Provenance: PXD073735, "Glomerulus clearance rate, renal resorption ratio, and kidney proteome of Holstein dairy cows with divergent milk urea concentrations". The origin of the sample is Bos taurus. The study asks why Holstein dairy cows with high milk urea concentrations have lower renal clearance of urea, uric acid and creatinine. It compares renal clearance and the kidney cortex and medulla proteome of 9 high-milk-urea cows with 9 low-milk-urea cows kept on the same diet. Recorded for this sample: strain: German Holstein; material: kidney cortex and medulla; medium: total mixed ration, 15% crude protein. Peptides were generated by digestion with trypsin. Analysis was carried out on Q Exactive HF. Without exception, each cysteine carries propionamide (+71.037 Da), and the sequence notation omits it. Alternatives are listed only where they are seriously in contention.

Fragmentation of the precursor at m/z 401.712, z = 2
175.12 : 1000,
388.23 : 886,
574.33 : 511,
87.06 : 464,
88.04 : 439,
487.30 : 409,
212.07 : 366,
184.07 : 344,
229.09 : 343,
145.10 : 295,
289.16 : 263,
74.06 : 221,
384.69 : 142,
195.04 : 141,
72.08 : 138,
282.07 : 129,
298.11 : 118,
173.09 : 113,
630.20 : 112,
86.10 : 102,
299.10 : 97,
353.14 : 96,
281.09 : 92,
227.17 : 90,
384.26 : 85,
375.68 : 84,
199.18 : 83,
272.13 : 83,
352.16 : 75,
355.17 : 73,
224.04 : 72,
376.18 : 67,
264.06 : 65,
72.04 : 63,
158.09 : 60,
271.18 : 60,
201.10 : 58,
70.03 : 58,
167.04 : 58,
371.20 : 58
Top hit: NNSVVNR
P(correct): 0.99
Modifications: none
Chemical formula: C31H55N13O12
Calculated mass: 801.4093 Da
Share of listed intensity explained: 61%
Bond coverage: 5 of 6
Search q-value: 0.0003
Source protein: Bifunctional purine biosynthesis protein ATIC (ATIC, Q0VCK0)
Species: Bos taurus
Precursor neutral mass: 801.409 Da
Order taken from the database: none
Fragment annotation:
72.08  imm. V
87.06  a1
158.09  y1-NH3
175.12  y1
201.10  a2
212.07  b2-NH3
229.09  b2
272.13  y2-NH3
289.16  y2
298.11  b3-H2O
299.10  b3-NH3
371.20  y3-NH3
388.23  y3
487.30  y4
574.33  y5